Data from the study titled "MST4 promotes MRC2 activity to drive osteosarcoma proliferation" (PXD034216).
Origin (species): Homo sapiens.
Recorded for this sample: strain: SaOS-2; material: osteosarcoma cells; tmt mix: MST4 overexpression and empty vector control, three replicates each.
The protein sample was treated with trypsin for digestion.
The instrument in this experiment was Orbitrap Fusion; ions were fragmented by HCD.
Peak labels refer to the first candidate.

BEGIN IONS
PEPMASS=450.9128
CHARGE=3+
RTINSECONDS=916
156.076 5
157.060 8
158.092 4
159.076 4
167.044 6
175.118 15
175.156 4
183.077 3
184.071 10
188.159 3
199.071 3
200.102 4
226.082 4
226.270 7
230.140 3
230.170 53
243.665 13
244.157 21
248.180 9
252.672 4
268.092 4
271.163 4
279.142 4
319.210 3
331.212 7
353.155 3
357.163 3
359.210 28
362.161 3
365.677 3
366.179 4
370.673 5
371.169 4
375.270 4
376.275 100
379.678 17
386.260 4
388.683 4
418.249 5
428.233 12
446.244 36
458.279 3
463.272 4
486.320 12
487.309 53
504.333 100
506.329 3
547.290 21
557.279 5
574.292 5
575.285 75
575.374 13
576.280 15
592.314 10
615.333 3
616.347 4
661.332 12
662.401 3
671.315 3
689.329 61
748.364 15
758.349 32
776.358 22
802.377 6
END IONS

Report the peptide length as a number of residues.
Peptide length = 8 residues.

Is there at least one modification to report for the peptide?
Yes. Modification(s): a TMT 6/10/11-plex tag on the N-terminus and a TMT 6/10/11-plex tag on K8.

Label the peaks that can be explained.
int(SA) = 159.076, int(AQ) = 200.102, tag ion = 230.170, y2-NH3++ = 244.157, y2++ = 252.672, b1 = 359.210, y1 = 376.275, a2 = 418.249, b2-H2O = 428.233, b2 = 446.244, y2-H2O = 486.320, y2-NH3 = 487.309, y2 = 504.333, a3 = 547.290, b3-H2O = 557.279, b3 = 575.285, y3 = 575.374, a4 = 661.332, y4 = 662.401, b4-H2O = 671.315, b4 = 689.329, a5 = 748.364, b5-H2O = 758.349, b5 = 776.358

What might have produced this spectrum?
{"(+229.16)-ESENSAQK(+229.16)": "very strong, 99%"}

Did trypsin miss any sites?
None.